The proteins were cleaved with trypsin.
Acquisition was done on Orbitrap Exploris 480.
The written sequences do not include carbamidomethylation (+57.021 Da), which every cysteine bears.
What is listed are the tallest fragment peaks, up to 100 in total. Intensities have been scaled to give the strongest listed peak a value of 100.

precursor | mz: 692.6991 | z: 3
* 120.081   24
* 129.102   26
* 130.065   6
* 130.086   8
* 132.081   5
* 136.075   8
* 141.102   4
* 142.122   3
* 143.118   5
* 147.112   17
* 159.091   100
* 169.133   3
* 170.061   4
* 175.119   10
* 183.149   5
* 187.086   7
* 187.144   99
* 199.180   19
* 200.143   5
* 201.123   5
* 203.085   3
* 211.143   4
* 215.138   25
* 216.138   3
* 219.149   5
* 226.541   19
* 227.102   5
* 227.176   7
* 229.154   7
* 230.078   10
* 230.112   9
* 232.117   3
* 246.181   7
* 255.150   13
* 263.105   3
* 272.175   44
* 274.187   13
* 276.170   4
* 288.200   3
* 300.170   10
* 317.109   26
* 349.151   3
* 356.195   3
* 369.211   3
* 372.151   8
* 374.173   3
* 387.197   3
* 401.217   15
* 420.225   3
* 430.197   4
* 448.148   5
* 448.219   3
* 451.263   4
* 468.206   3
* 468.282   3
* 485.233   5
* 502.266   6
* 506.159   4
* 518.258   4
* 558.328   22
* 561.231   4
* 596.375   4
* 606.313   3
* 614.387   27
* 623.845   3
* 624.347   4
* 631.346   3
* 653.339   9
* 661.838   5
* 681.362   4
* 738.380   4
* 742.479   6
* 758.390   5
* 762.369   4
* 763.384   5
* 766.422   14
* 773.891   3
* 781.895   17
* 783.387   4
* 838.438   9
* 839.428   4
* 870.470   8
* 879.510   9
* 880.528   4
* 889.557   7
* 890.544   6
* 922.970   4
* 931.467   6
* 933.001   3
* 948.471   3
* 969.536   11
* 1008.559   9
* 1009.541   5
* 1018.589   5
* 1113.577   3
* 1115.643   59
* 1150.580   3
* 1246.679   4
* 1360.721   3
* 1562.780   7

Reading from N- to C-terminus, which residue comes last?
Lysine (K)

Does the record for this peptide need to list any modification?
No, none to report.

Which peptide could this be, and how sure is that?
TLWISDNMPEFKPSALVK - very strong, 99%

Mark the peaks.
* 147.112 = y1
* 246.181 = y2
* 614.387 = y6
* 742.479 = y7
* 889.557 = y8
* 1018.589 = y9
* 1115.643 = y10
* 558.328 = y10 2+
* 1246.679 = y11
* 623.845 = y11 2+
* 1360.721 = y12
* 738.380 = y13 2+
* 1562.780 = y14
* 781.895 = y14 2+
* 838.438 = y15 2+
* 931.467 = y16 2+
* 215.138 = b2
* 401.217 = b3
* 129.102 = y1-H2O
* 130.086 = y1-NH3
* 229.154 = y2-NH3
* 596.375 = y6-H2O
* 922.970 = y16-NH3 2+
* 187.144 = a2
* 201.123 = internal-IS
* 227.102 = internal-PE
* 230.078 = internal-DN
* 272.175 = internal-LW-CO
* 276.170 = internal-FK
* 300.170 = internal-LW
* 317.109 = internal-SDN
* 369.211 = internal-PSAL
* 374.173 = internal-PEF
* 448.148 = internal-SDNM
* 468.282 = internal-PSALV
* 502.266 = internal-PEFK
* 120.081 = imm(F)
* 159.091 = imm(W)
* 624.347 = y11 2+ iso1

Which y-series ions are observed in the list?
y1, y2, y6, y7, y8, y9, y10, y11, y12, y13, y14, y15 and y16.